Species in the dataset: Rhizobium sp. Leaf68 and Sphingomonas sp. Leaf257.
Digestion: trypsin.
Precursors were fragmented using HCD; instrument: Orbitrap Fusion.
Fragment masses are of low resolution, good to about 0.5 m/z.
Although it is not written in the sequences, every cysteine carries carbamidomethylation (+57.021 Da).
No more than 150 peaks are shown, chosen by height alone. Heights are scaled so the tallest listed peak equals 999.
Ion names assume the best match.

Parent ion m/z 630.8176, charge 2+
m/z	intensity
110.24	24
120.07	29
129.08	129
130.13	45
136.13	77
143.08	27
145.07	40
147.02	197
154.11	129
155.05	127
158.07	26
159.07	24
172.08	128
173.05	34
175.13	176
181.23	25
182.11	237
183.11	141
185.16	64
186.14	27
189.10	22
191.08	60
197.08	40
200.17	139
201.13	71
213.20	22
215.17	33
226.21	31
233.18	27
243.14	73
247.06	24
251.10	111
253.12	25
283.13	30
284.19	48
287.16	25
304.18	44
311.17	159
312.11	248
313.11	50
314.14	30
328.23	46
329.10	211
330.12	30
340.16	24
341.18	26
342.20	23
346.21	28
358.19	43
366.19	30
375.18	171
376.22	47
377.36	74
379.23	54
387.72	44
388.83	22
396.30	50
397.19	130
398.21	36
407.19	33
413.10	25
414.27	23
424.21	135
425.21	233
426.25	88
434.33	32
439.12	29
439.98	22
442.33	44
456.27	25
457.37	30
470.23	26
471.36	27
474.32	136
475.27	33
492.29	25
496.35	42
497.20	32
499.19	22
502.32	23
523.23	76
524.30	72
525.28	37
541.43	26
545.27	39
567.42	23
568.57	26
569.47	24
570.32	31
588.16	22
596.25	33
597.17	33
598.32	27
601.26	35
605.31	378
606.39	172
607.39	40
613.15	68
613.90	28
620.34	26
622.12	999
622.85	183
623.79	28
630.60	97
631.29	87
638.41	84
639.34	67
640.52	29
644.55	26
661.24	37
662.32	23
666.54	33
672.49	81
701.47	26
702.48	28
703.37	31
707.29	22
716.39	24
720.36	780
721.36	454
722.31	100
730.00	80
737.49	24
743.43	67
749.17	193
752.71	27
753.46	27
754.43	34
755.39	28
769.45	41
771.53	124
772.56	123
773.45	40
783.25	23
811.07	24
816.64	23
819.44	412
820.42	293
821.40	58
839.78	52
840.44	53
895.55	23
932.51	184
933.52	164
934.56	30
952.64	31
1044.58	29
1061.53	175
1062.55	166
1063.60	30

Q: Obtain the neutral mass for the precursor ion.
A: Taking the proton mass 1.00728 off the m/z and then multiplying by 2 gives 1259.621 Da.

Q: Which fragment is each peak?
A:
175.13 y(1) +R
304.18 y(2) +E
375.18 y(3) +A
474.32 y(4) +V
605.31 y(5) +M
720.36 y(6) +D
819.44 y(7) +V
932.51 y(8) +L
1061.53 y(9) +E
200.17 b(2) +QA
329.10 b(3) +E
442.33 b(4) +L
158.07 y(1)-17
287.16 y(2)-17
358.19 y(3)-17
456.27 y(4)-18
703.37 y(6)-17
182.11 b(2)-18
311.17 b(3)-18
312.11 b(3)-17
424.21 b(4)-18
425.21 b(4)-17
638.41 b(6)-18
172.08 a(2)
622.12 parent-18^2+
376.22 y(3) M+1
426.25 b(4)-17 M+1
475.27 y(4) M+1
606.39 y(5) M+1
721.36 y(6) M+1

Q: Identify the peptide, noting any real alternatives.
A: QAELVDMVAER, probability 99%

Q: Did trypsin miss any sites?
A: No missed sites.

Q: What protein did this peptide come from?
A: DNA starvation/stationary phase protection protein (N4G62_00240, A0ABU5LKJ4, Sphingomonas sanguinis), residues 83 to 93.

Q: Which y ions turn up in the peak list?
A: y1, y2, y3, y4, y5, y6, y7, y8 and y9.